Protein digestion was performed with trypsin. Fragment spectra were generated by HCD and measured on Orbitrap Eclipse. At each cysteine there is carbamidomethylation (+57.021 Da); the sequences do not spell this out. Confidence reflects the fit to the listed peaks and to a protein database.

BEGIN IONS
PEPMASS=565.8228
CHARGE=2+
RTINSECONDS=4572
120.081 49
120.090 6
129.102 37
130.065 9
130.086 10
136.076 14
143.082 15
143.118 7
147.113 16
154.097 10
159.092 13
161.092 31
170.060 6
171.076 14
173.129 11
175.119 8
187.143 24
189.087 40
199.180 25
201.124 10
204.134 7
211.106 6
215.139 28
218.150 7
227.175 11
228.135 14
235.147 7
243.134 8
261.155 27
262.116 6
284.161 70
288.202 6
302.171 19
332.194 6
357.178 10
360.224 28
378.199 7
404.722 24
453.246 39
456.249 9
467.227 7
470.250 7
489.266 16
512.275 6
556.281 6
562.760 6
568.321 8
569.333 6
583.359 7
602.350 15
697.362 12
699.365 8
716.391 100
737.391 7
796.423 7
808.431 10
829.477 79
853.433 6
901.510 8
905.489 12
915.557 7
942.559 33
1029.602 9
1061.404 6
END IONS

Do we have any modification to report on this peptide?
No.

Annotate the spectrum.
716.391 (y7) | 829.477 (y8) | 284.161 (b3-H2O) | 189.087 (b2) | 129.102 (y1-H2O) | 942.559 (y9) | 161.092 (a2) | 215.139 (internal-LE-CO) | 360.224 (y4) | 261.155 (y3) | 199.180 (internal-LI-CO) | 302.171 (b3) | 147.113 (y1) | 489.266 (y5) | 602.350 (y6) | 171.076 (b2-H2O) | 228.135 (internal-IN) | 227.175 (internal-LI) | 173.129 (internal-SL-CO) | 201.124 (internal-SL) | 357.178 (internal-NLE) | 130.086 (y1-NH3) | 243.134 (internal-LE) | 699.365 (y7-NH3) | 204.134 (y2) | 512.275 (b5-NH3)

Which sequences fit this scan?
{"TSLINLEVGGK": 0.99}

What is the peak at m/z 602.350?
m/z 602.350 is labelled y6, which refers to the last 6 residues (LEVGGK), charge 1+.